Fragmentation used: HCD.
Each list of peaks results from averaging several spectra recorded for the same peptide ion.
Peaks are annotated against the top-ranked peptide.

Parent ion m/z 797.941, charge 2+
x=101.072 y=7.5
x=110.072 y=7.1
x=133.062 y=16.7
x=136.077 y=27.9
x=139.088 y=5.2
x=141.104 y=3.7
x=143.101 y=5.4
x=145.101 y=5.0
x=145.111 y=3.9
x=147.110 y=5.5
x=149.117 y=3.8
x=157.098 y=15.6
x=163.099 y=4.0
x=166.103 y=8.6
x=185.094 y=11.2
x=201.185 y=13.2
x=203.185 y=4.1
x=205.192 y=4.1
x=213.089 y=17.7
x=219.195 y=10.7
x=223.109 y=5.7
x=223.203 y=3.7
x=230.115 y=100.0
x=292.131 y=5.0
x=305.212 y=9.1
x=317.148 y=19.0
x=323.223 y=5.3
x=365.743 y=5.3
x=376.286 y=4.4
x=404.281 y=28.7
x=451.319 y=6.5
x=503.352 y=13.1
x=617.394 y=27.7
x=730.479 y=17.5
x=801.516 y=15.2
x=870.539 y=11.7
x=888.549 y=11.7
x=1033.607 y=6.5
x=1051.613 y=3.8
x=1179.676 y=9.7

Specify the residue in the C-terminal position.
Residue: asparagine (N).

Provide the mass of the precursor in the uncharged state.
Mass (neutral) 1593.867 Da, computed as (m/z − 1.00728) × 2.

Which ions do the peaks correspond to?
y1 +N 133.062, y2 +P 230.115, y3 +S 317.148, b1 +[iTRAQ8plex]-V 404.281, b2 +V 503.352, b3 +N 617.394, b4 +I 730.479, b5 +A 801.516, b6 +S 888.549, b7 +Y 1051.613, b8 +Q 1179.676, y2-17 213.089, b6-18 870.539, b7-18 1033.607, a1 376.286, internal SP-28 157.098, internal SP 185.094, internal YQ 292.131, imm(Q) 101.072, imm(Y) 136.077, whole tag 305.212

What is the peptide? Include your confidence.
[iTRAQ8plex]-VVNIASYQVSPN, probability 0.99

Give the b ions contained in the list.
b1, b2, b3, b4, b5, b6, b7 and b8.